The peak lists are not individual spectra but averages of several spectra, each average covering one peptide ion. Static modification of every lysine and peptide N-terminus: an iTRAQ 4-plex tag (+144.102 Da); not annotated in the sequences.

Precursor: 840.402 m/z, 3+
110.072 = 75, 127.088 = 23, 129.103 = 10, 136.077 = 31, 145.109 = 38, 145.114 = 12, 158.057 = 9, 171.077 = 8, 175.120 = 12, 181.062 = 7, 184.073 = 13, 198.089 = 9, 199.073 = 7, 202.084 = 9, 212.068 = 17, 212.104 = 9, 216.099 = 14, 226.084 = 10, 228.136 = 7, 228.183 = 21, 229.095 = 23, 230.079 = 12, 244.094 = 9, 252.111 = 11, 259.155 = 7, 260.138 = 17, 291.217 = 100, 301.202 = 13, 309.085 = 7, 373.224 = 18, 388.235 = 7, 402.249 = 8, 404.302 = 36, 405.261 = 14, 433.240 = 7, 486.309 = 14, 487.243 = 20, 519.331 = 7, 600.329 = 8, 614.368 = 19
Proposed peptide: DIIQHNTNDDNSLM[Oxidation]NDDIK
How sure: highly likely, 90%
PTMs: oxidation on M14; Residues whose order the peaks leave open: H5-N6, T7-D16
Fragment ions: 110.072 = immonium H; 145.109 = tag ion; 184.073 = int. NS-H2O; 198.089 = int. NT-H2O; 202.084 = int. NS; 216.099 = int. NT; 230.079 = int. ND; 252.111 = int. HN; 260.138 = b(1); 291.217 = y(1); 373.224 = b(2); 404.302 = y(2); 433.240 = b(6)²⁺; 486.309 = b(3); 519.331 = y(3); 614.368 = b(4)

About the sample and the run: Taxon: Plasmodium falciparum. Method used for fragmentation: HCD.